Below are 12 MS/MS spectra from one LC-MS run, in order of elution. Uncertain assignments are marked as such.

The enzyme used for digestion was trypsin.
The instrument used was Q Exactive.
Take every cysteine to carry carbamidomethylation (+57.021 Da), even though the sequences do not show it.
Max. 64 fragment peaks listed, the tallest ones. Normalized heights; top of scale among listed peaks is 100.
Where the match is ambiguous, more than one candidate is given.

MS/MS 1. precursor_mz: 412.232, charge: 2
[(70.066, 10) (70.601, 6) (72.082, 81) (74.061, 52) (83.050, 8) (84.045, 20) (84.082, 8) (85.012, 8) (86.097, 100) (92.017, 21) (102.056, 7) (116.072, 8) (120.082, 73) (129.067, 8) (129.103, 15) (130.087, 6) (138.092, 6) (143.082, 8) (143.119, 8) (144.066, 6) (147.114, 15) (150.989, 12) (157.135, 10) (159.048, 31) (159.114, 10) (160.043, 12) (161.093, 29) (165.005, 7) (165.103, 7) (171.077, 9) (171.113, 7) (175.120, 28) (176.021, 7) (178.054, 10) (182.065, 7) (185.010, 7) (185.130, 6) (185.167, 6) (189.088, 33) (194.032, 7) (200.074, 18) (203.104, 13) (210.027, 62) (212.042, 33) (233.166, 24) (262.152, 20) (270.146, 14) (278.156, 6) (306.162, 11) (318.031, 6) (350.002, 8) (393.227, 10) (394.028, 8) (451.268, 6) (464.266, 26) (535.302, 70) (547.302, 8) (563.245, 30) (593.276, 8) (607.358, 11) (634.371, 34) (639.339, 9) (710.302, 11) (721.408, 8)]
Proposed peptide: TSVAAFAR as its M+1 isotope, 0.90
Calculated mass: 821.4396 Da
Residues whose order the peaks leave open: F6-A7
Peak annotations: imm. V 72.082 | a1 74.061 | imm. F 120.082 | a2 161.093 | b2-H2O 171.077 | y1 175.120 | b2 189.088 | b3-H2O 270.146 | y3 393.227 | y4 464.266 | y5 535.302 | y6 634.371 | y7 721.408

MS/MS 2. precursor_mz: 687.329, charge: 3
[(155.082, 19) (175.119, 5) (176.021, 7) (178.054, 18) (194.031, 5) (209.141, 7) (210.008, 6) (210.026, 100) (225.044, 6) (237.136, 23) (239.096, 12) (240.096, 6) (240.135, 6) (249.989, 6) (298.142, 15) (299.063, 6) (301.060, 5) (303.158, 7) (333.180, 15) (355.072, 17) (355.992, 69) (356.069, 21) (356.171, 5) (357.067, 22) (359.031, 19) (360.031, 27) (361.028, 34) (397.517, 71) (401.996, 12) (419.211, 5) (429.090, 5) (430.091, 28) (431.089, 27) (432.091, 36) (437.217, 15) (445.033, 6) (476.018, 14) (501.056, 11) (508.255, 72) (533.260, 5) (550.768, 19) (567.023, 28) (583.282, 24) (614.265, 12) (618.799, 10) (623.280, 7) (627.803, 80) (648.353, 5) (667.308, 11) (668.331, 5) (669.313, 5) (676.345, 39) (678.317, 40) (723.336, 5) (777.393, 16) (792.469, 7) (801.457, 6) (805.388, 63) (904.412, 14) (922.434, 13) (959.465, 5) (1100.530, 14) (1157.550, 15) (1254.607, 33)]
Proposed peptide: HVAEAPAEPGPVNEQAEKDA as its M+1 isotope, 0.99
Calculated mass: 2057.9654 Da
Residues whose order the peaks leave open: H1-V2, A3-E4, P11-V12, N13-Q15, A16-E17, K18-A20
Peak annotations: a2 209.141 | b2 237.136 | APA internal 240.135 | EAP internal 298.142 | b6++ 303.158 | y3 333.180 | b4-H2O 419.211 | b4 437.217 | b5 508.255 | y5 533.260 | y10++ 550.768 | y12-H2O++ 618.799 | y12++ 627.803 | a7 648.353 | b7 676.345 | a8 777.393 | b8 805.388 | y8 904.412 | b10 959.465 | y10 1100.530 | y11 1157.550 | y12 1254.607

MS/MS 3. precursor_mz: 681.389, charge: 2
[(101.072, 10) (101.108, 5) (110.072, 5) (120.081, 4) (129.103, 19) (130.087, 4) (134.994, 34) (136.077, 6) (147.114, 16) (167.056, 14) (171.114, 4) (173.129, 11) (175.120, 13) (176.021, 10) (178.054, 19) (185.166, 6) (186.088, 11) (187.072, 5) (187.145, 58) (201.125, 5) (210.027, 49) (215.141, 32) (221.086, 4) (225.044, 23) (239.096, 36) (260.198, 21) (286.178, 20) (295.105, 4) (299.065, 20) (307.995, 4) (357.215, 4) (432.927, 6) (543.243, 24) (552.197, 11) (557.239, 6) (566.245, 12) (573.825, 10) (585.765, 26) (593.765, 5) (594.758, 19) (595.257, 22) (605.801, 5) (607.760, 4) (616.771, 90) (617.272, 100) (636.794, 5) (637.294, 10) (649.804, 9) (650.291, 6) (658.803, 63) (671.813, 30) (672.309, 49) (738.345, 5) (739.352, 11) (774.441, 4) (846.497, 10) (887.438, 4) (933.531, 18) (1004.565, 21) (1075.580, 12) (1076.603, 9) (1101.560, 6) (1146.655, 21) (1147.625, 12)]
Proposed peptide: TLAAASTLEKDLK as its M+1 isotope, 0.95
Calculated mass: 1359.7609 Da
Residues whose order the peaks leave open: T1-L2, T7-D11
Peak annotations: imm. K 101.108 | y1-H2O 129.103 | y1-NH3 130.087 | y1 147.114 | a2 187.145 | b2 215.141 | y2 260.198 | b3 286.178 | b4 357.215 | y11++ 573.825 | y7 846.497 | y8 933.531 | y9 1004.565 | y11 1146.655

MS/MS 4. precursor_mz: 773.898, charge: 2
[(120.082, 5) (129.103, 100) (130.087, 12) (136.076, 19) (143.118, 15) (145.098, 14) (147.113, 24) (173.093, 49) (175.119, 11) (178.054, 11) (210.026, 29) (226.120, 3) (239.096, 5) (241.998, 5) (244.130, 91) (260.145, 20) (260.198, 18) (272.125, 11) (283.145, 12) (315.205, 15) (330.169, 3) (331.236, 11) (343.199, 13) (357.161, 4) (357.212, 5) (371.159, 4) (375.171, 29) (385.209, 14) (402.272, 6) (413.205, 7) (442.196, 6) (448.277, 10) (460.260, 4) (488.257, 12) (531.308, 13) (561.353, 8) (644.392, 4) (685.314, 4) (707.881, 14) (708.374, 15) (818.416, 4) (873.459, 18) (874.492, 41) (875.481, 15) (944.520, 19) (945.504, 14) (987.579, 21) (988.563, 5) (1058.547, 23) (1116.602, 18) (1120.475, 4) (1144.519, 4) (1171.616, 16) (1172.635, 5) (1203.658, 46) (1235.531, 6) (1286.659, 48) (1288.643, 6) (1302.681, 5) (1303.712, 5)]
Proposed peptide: MKDLNANDIEAAIK as its M+1 isotope, 0.90
Calculated mass: 1544.7868 Da
Residues whose order the peaks leave open: N7-D8
Peak annotations: y1-H2O 129.103 | y1-NH3 130.087 | y1 147.113 | b2 260.145 | y2 260.198 | EAA internal 272.125 | y3 331.236 | b3-H2O 357.161 | KDL internal 357.212 | b3 375.171 | IEAA internal 385.209 | y4 402.272 | a4 460.260 | b4 488.257 | y5 531.308 | y6 644.392 | y13++ 707.881 | y8 873.459 | y9 944.520 | y10 1058.547 | b10 1144.519 | y11 1171.616 | y12 1286.659

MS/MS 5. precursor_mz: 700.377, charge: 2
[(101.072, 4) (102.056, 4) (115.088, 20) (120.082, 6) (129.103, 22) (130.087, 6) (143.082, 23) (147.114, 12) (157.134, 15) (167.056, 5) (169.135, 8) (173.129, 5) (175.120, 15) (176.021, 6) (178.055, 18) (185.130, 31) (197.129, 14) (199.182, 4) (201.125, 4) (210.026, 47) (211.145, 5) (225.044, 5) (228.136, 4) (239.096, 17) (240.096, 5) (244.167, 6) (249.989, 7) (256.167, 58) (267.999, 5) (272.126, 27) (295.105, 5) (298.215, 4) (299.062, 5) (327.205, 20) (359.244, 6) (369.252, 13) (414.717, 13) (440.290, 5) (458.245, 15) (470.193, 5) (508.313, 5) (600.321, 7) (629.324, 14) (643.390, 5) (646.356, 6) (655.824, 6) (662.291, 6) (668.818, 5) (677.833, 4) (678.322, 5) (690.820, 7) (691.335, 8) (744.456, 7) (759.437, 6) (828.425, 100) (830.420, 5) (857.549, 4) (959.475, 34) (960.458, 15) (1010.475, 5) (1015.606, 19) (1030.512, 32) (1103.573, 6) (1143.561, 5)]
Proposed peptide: ALALAMPGEADIAR as its M+1 isotope, 0.99
Calculated mass: 1397.7337 Da
Residues whose order the peaks leave open: A1-L2, P7-D11, I12-A13
Peak annotations: imm. E 102.056 | a2 157.134 | y1 175.120 | b2 185.130 | b3 256.167 | LAL internal 298.215 | y3 359.244 | b4 369.252 | y8++ 414.717 | b5 440.290 | PGEAD internal 470.193 | y8 828.425 | y9 959.475 | y10 1030.512

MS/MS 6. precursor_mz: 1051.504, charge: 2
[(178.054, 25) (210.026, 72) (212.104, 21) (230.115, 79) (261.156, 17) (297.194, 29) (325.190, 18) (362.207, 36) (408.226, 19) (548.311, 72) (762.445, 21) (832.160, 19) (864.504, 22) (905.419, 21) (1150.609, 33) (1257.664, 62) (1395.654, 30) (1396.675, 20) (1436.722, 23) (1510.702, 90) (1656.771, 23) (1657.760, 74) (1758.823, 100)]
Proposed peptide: AGTITFDDEGTETTLSVTGGK as its M+2 isotope, 0.90
Calculated mass: 2098.9906 Da
Residues whose order the peaks leave open: A1-T3, I4-T5, F6-E9, G10-T13, T14-L15, S16-V17, G19-K21
Peak annotations: b3-H2O 212.104 | b3 230.115 | y3 261.156 | b4-H2O 325.190 | y4 362.207 | y6 548.311 | y8 762.445 | y12 1150.609 | y16 1656.771 | y16 M+1 1657.760

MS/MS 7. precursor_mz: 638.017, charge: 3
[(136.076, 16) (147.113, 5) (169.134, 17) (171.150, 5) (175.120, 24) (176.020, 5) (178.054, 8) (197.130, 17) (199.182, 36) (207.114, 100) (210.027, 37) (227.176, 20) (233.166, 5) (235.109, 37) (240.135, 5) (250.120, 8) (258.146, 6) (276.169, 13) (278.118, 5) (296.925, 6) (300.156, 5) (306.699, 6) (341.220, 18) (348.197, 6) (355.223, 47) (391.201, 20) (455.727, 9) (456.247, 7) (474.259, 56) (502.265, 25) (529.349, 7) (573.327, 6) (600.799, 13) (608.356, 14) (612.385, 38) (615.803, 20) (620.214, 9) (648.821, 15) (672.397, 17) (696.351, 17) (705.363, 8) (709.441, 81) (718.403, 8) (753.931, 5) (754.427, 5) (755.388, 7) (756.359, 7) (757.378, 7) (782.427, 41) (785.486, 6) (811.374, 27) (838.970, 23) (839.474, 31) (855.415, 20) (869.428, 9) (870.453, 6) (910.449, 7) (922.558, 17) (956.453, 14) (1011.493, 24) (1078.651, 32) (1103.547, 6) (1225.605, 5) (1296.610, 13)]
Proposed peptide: SFIGAGYHGVNVPPVIQR as its M+1 isotope, 0.99
Calculated mass: 1910.0163 Da
Residues whose order the peaks leave open: S1-F2, G6-Y7, G9-V10, P14-Q17
Peak annotations: imm. Y 136.076 | VP-CO internal 169.134 | y1 175.120 | VP internal 197.130 | a2 207.114 | b2 235.109 | y5++ 306.699 | VIQ internal 341.220 | b3 348.197 | y6++ 355.223 | y11++ 608.356 | y5 612.385 | b7 696.351 | y6 709.441 | y13++ 718.403 | y14++ 753.931 | y14++ M+1 754.427 | y15++ 782.427 | y16++ 838.970 | y16++ M+1 839.474 | y8 922.558 | y10 1078.651 | b11 1103.547

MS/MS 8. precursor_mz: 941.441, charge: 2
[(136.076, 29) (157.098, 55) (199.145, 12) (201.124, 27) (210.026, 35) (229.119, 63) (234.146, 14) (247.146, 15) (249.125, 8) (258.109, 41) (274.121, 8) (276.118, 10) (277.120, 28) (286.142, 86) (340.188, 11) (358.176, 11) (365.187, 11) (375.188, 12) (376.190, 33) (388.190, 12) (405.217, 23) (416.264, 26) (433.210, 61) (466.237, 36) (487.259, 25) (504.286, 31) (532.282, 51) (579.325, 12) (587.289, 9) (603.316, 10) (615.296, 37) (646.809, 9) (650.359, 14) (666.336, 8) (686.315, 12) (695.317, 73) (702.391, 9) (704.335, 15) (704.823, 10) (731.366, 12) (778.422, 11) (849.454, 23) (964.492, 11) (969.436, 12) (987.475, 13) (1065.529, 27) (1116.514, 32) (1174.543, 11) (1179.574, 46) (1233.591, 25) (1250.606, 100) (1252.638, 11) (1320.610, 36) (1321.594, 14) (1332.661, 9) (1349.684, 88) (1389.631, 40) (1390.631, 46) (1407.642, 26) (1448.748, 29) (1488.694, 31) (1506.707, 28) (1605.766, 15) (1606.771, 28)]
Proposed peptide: ASYVGHPQFEGFSVVEGA as its M+1 isotope, 0.90
Calculated mass: 1879.8741 Da
Residues whose order the peaks leave open: A1-H6, P7-F9, G11-F12, E16-A18
Peak annotations: imm. Y 136.076 | y3-H2O 258.109 | y3 276.118 | VEG internal 286.142 | y4 375.188 | b6 615.296 | b13-H2O++ 695.317 | b9 987.475 | b10 1116.514 | b12 1320.610 | b13-H2O 1389.631 | b13-NH3 1390.631 | b13 1407.642 | b14-H2O 1488.694 | b14 1506.707 | b15 1605.766 | b15 M+1 1606.771

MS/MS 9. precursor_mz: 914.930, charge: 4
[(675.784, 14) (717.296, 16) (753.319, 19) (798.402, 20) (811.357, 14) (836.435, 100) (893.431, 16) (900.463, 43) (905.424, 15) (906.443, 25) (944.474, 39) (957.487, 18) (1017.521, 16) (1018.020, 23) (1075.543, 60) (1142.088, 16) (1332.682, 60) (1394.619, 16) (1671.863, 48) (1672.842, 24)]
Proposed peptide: NNPTEPDHDCVATAVFSQPEIGTVGLSEDEAAKR as its M+2 isotope, 0.55 / anything else, 0.45
Peak annotations: b12++ 675.784 | b13-H2O++ 717.296 | b15++ 811.357 | y16++ 836.435 | y17++ 900.463 | y8 905.424 | y19++ 1017.521 | y19++ M+1 1018.020 | y10 1075.543 | y13 1332.682 | y16 1671.863

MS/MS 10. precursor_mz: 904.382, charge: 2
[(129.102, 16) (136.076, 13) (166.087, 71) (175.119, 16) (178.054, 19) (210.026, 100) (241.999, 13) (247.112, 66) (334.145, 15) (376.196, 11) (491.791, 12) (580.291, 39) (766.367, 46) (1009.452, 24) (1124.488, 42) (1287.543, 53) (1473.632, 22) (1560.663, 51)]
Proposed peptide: VM(ox)SWYDNEWGFSNR as its M+1 isotope, 0.99
Calculated mass: 1805.7468 Da
Residues whose order the peaks leave open: V1-M2, N7-E8, G10-F11, S12-N13
Peak annotations: imm. Y 136.076 | y1 175.119 | b2 247.112 | b3 334.145 | y3 376.196 | y5 580.291 | y6 766.367 | y8 1009.452 | y9 1124.488 | y10 1287.543 | y11 1473.632 | y12 1560.663

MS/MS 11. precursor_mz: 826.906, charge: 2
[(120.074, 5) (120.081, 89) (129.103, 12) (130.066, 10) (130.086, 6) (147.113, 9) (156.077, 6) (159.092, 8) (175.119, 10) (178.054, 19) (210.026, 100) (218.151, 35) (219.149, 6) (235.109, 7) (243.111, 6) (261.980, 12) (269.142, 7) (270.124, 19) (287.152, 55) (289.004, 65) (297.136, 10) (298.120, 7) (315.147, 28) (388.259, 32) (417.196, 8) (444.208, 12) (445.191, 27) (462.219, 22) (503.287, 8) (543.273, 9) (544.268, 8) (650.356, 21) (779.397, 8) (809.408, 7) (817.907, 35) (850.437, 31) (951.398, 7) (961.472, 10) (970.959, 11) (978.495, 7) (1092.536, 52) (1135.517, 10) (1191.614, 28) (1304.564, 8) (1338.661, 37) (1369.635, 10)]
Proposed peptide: QWFVNQAEFN(deam)GIAK, 0.99
Calculated mass: 1651.7995 Da
Residues whose order the peaks leave open: Q1-W2, G11-I12
Peak annotations: imm. F 120.081 | y1-H2O 129.103 | y1-NH3 130.086 | y1 147.113 | imm. W 159.092 | y2 218.151 | NQ internal 243.111 | a2 287.152 | b2-H2O 297.136 | b2-NH3 298.120 | b2 315.147 | y4 388.259 | b3-H2O 444.208 | b3-NH3 445.191 | b3 462.219 | y5 503.287 | b4-H2O 543.273 | b4-NH3 544.268 | y6 650.356 | y7 779.397 | p-H2O++ 817.907 | y8 850.437 | y9-NH3 961.472 | y9 978.495 | y10 1092.536 | y11 1191.614 | b11-H2O 1304.564 | y12 1338.661

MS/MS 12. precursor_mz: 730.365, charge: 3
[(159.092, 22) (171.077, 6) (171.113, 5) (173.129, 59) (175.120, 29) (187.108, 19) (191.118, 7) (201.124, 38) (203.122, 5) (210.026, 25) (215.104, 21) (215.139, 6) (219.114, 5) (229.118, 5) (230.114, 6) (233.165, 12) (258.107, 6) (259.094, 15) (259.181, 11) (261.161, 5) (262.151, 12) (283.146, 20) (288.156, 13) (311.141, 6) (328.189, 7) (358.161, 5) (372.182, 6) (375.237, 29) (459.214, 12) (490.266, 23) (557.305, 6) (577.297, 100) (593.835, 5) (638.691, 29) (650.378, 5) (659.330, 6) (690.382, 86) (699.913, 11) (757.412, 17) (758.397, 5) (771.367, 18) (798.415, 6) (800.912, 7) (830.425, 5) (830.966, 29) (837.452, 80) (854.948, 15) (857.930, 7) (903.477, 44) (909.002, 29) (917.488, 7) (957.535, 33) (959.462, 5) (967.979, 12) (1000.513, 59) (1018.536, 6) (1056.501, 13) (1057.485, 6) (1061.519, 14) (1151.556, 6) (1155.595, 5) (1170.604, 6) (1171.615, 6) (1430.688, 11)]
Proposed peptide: TVSIEEVGDSGLYFLSDLSR as its M+2 isotope, 0.99
Calculated mass: 2186.0743 Da
Residues whose order the peaks leave open: T1-V2, I4-E6, G8-G11
Peak annotations: GL internal 171.113 | a2 173.129 | y1 175.120 | VS internal 187.108 | b2 201.124 | EV internal 229.118 | FL-CO internal 233.165 | EE internal 259.094 | FL internal 261.161 | y2 262.151 | YF-CO internal 283.146 | b3 288.156 | YF internal 311.141 | EEV internal 358.161 | y3 375.237 | SIEE internal 459.214 | y4 490.266 | y9++ 557.305 | y5 577.297 | b6 659.330 | y6 690.382 | b7 758.397 | y7 837.452 | y8 1000.513 | b11-H2O 1056.501